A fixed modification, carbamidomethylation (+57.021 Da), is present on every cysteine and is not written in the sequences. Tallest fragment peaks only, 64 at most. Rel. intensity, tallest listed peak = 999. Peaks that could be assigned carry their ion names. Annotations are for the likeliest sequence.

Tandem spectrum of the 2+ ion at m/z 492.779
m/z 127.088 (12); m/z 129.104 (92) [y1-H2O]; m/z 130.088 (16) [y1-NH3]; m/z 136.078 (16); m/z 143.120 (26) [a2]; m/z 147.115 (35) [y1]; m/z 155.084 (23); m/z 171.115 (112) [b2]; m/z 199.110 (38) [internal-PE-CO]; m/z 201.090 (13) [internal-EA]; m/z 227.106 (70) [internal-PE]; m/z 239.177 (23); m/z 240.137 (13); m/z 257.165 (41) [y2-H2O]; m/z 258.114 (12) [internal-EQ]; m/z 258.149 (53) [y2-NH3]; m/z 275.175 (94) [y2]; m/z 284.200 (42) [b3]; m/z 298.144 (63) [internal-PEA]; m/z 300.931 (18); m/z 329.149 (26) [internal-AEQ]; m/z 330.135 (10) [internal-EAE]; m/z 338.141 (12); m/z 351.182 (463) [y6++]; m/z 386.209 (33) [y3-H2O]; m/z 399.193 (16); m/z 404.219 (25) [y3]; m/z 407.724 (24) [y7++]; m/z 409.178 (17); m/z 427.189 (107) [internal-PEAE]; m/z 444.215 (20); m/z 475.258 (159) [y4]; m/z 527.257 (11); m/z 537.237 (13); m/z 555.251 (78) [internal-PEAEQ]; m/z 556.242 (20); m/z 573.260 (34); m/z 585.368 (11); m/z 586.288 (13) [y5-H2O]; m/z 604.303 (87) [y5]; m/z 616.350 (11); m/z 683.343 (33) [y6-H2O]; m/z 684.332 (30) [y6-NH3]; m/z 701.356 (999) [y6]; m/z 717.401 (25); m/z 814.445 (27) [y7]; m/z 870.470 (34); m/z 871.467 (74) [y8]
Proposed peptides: {"LGIPEAEQK": "secure"}
Modified residues: none
Chemical formula: C43H73N11O15
Calculated monoisotopic mass: 983.5288 Da
Intensity explained: 90%
Bond coverage: 8 of 8

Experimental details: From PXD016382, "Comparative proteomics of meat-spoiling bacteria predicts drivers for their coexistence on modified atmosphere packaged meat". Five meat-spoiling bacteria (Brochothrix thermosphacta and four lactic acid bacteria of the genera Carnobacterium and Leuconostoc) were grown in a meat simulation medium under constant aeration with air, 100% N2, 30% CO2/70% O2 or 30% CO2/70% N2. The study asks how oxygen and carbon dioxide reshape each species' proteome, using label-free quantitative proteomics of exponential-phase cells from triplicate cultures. The sample: material: bacterial cells; medium: meat simulation medium; time: exponential growth phase. Protease: trypsin. Acquisition details: instrument Q Exactive HF-X, fragmentation HCD.